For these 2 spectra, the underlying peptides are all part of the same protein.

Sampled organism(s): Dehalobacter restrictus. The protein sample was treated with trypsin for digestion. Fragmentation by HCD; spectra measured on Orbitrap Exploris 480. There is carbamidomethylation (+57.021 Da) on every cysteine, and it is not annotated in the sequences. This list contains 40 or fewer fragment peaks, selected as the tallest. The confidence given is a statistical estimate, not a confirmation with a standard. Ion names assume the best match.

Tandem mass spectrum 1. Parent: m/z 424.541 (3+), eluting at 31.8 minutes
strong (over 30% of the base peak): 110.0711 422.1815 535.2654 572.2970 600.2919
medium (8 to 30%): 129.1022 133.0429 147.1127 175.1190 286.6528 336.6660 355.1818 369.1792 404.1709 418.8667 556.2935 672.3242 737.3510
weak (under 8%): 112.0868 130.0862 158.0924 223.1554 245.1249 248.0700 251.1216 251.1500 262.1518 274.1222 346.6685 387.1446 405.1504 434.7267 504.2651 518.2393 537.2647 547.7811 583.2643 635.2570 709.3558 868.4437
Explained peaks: y1+ = 175.1190, y2+ = 262.1518, y3+ = 422.1815, y4+ = 535.2654, y5+ = 672.3242, y5++ = 336.6660, y7+ = 868.4437, y7++ = 434.7267, y9++ = 556.2935, b2+ = 248.0700, b3+ = 404.1709, b5+ = 600.2919, b6+ = 737.3510, b6++ = 369.1792, y1-NH3+ = 158.0924, y2-NH3+ = 245.1249, y3-NH3+ = 405.1504, y4-NH3+ = 518.2393, y8-NH3++ = 504.2651, y9-NH3++ = 547.7811, b3-NH3+ = 387.1446, b5-NH3+ = 583.2643, a1+ = 133.0429, a5+ = 572.2970, a6+ = 709.3558, parent-NH3+++ = 418.8667, int HL-CO = 223.1554, int HL = 251.1500, int LC = 274.1222, imm(H) = 110.0711, imm(R-NH3) = 112.0868
Ranked matches: {"CSRPVHLCSR": "confident"}

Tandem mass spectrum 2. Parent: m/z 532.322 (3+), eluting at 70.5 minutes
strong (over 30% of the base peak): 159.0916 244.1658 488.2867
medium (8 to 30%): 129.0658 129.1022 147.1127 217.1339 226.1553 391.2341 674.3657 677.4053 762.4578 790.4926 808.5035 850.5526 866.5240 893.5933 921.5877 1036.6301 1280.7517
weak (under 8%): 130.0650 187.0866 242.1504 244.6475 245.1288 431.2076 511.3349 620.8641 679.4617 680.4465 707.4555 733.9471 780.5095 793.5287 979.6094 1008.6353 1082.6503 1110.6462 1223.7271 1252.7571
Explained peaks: y1+ = 147.1127, y2+ = 244.1658, y3+ = 391.2341, y4+ = 488.2867, y4++ = 244.6475, y5+ = 674.3657, y10++ = 620.8641, y11++ = 677.4053, y12++ = 733.9471, y13++ = 762.4578, b2+ = 129.0658, b3+ = 242.1504, b5+ = 511.3349, b7+ = 707.4555, b8+ = 808.5035, b9+ = 921.5877, y1-H2O+ = 129.1022, y2-H2O+ = 226.1553, b8-H2O+ = 790.4926, a7+ = 679.4617, a8+ = 780.5095, a9+ = 893.5933, int PF-CO = 217.1339, int PF = 245.1288, int WPF = 431.2076, imm(W) = 159.0916
Ranked matches: {"AGLIRPVTLWPFPK": "confident"}

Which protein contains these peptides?
3-methyl-2-oxobutanoate dehydrogenase subunit VorB (vorB, A0A857DJL7).

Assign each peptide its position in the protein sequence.
AGLIRPVTLWPFPK (275-288), CSRPVHLCSR (321-330).

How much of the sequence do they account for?
Coverage 7% (24/354 residues).